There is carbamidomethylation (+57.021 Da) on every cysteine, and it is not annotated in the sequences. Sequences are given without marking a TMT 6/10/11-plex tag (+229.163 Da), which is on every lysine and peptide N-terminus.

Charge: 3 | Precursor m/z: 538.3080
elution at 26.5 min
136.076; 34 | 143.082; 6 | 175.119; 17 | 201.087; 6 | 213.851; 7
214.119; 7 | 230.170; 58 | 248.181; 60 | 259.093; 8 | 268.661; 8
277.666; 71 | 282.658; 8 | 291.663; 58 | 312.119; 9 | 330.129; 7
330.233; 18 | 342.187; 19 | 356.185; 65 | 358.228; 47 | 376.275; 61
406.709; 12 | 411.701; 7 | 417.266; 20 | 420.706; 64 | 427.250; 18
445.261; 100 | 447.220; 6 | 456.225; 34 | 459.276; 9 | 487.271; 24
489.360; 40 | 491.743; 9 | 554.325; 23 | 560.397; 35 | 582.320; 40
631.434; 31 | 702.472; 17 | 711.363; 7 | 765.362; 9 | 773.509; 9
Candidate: GASHEQ[Deamidated]AAAALK
Conf.: confident, 99%
Chemical formula: C64[13C]8H119N17[15N]2O22
Calculated mass: 1611.8986 Da
Intensity explained: 75%
Backbone bonds with an ion: 10 of 11
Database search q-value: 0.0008
Precursor neutral mass: 1611.902 Da
Order taken from the database: G1-A2
Fragment annotation: 143.082 int(AA) | 201.087 int(Q[Deamidated]A) | 214.119 int(AAA) | 230.170 cleaved tag | 259.093 int(EQ[Deamidated]) | 282.658 b4-H2O++ | 291.663 b4++ | 312.119 int(EQ[Deamidated]A-H2O) | 330.129 int(EQ[Deamidated]A) | 330.233 a2+ | 356.185 b5++ | 358.228 b2+ | 376.275 y1+ | 411.701 b6-H2O++ | 417.266 a3+ | 420.706 b6++ | 427.250 b3-H2O+ | 445.261 b3+ | 447.220 b7-H2O++ | 456.225 b7++ | 489.360 y2+ | 491.743 b8++ | 554.325 a4+ | 560.397 y3+ | 582.320 b4+ | 631.434 y4+ | 702.472 y5+ | 711.363 b5+ | 773.509 y6+

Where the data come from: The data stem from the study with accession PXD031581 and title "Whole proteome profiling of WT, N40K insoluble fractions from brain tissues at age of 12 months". Taxon: Mus musculus. Digest: trypsin. Recorded with HCD fragmentation (instrument: Q Exactive HF).